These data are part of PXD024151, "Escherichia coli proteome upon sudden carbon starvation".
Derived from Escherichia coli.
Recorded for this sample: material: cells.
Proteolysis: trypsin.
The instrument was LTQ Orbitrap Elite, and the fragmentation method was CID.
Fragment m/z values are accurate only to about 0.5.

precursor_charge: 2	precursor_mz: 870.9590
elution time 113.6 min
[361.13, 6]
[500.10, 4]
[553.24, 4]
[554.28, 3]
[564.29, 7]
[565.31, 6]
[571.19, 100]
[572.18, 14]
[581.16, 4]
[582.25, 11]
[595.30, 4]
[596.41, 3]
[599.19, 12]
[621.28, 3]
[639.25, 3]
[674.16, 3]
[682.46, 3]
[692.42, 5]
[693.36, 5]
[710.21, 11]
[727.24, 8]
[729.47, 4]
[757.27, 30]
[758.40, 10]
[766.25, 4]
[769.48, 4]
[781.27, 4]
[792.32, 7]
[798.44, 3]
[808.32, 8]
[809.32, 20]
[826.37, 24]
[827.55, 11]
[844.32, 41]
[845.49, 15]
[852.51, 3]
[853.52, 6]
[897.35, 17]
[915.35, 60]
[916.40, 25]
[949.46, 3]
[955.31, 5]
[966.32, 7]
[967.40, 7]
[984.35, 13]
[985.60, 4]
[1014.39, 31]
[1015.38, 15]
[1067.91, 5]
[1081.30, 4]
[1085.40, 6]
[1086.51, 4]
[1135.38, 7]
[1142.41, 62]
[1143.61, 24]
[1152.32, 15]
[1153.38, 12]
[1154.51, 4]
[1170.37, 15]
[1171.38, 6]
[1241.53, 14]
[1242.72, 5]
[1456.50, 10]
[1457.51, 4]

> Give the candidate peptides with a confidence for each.
1) NGISQVGAVASWPIADR (confident)

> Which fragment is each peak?
- 361.13: y(3)
- 571.19: y(5)
- 757.27: y(6)
- 844.32: y(7)
- 915.35: y(8)
- 1014.39: y(9)
- 1085.40: y(10)
- 1142.41: y(11)
- 1241.53: y(12)
- 621.28: y(12)++
- 1456.50: y(14)
- 500.10: b(5)
- 599.19: b(6)
- 727.24: b(8)
- 826.37: b(9)
- 897.35: b(10)
- 984.35: b(11)
- 1170.37: b(12)
- 553.24: y(5)-H2O
- 581.16: b(6)-H2O
- 582.25: b(6)-NH3
- 639.25: b(7)-NH3
- 710.21: b(8)-NH3
- 808.32: b(9)-H2O
- 809.32: b(9)-NH3
- 966.32: b(11)-H2O
- 967.40: b(11)-NH3
- 572.18: y(5) iso1
- 758.40: y(6) iso1
- 827.55: b(9) iso1
- 845.49: y(7) iso1
- 916.40: y(8) iso1
- 1015.38: y(9) iso1
- 1086.51: y(10) iso1
- 1171.38: b(12) iso1
- 1242.72: y(12) iso1
- 1457.51: y(14) iso1

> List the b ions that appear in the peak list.
b5, b6, b8, b9, b10, b11 and b12.

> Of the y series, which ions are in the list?
y3, y5, y6, y7, y8, y9, y10, y11, y12 and y14.

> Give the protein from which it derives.
LPS-assembly protein LptD (lptD, Q8XA13), residues 680 to 696.

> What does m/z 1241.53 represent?
Ion y(12) is the peak at m/z 1241.53: the last 12 residues (VGAVASWPIADR), charge 1+.